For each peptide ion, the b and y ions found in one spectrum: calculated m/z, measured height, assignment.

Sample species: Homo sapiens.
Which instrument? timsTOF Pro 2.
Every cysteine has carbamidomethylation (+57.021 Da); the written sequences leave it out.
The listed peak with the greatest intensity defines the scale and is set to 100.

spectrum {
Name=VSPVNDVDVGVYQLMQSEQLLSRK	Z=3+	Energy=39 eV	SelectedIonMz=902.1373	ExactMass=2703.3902
# m/e,Rel. Int.,annotation
284.160,87,b3
303.214,70,y2
372.740,63,y6^2
383.229,100,b4
390.246,63,y3
497.272,56,b5
503.330,36,y4
610.327,88,y10^2
612.299,66,b6
666.869,50,y11^2
711.367,85,b7
812.430,60,y13^2
861.964,48,y14^2
873.515,13,y7
890.475,72,y15^2
925.463,77,b9
940.009,65,y16^2
960.547,12,y8
982.484,43,b10
997.522,62,y17^2
1047.057,56,y18^2
1081.552,27,b11
1088.606,33,y9
1104.570,67,y19^2
1161.592,77,y20^2
1211.126,91,y21^2
1219.646,54,y10
1244.616,49,b12
1259.652,69,y22^2
1332.730,18,y11
1623.852,24,y13
}

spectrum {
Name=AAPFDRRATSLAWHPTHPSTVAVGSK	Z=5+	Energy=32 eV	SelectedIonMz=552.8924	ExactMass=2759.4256
# m/e,Rel. Int.,annotation
390.235,38,y4
461.272,61,y5
491.769,83,y10^2
502.230,45,b5
560.340,31,y6
590.820,42,y12^2
593.820,48,b11^2
629.339,76,b12^2
658.331,35,b6
661.388,38,y7
722.378,100,b13^2
748.420,20,y8
790.908,48,b14^2
839.434,57,b15^2
845.473,17,y9
1261.157,41,y23^2
}

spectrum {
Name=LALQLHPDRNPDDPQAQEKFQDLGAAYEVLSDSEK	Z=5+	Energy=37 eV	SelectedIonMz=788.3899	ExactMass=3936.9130
# m/e,Rel. Int.,annotation
363.187,54,y3
478.214,67,y4
539.355,38,b5
565.246,71,y5
579.823,61,b10^2
606.293,40,y11^2
676.414,30,b6
678.330,74,y6
685.862,64,b12^2
743.376,51,b13^2
777.399,100,y7
855.932,95,b15^2
891.450,51,b16^2
906.441,69,y8
955.479,67,b17^2
1020.001,54,b18^2
1069.505,45,y9
1140.542,45,y10
1157.582,29,b20^2
1211.579,47,y11
1268.600,54,y12
1279.125,48,b22^2
1399.696,52,b25^2
}